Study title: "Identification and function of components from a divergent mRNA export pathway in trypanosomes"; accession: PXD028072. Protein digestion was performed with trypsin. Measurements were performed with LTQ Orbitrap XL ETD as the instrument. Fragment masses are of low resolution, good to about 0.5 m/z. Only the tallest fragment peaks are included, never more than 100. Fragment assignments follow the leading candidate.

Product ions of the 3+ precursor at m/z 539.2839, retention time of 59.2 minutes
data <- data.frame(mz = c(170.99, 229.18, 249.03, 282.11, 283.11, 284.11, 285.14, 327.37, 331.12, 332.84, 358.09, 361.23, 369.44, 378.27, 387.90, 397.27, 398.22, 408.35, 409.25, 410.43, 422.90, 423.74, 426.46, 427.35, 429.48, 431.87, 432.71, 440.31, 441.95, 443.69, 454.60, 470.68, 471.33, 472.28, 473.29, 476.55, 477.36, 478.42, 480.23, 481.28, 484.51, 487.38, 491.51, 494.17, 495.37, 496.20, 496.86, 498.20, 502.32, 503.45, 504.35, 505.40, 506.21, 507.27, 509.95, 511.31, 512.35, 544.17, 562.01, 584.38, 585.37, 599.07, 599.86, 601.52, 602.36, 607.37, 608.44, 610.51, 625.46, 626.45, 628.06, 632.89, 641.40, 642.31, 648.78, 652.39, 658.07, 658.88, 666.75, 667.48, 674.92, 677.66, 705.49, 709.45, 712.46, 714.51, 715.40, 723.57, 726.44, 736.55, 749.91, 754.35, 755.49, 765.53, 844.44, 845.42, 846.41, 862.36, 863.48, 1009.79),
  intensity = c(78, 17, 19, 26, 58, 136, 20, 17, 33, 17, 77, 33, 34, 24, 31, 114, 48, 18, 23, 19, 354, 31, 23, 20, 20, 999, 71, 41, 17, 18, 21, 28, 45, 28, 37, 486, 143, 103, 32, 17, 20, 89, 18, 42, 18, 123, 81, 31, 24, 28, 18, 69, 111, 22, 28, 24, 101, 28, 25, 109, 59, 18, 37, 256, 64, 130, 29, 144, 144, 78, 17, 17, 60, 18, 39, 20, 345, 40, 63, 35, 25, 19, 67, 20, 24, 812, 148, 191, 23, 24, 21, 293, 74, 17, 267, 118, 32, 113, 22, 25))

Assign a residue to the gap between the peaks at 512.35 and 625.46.
The two peaks differ by 113.11; this matches leucine or isoleucine (L/I), residue mass 113.08.

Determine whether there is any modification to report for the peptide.
Nope.

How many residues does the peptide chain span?
It contains 15 residues.

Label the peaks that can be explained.
361.23,y3 +SVR
476.55,y4 +D
607.37,y5 +M
862.36,y8 +PGT
431.87,y8^2
610.51,y11^2 +DLE
723.57,y13^2 +LI
170.99,b2 +AV
284.11,b3 +L
397.27,b4 +I
512.35,b5 +D
625.46,b6 +L
754.35,b7 +E
844.44,y8-18
422.90,y8-18^2
487.38,y9-18^2
601.52,y11-18^2
658.07,y12-18^2
714.51,y13-18^2
496.20,y9^2 or b10-18^2
477.36,y4+i
608.44,y5+i
626.45,b6+i
755.49,b7+i
845.42,y8-18+i
863.48,y8+i

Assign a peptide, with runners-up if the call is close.
AVLIDLEPGTMDSVR, 99%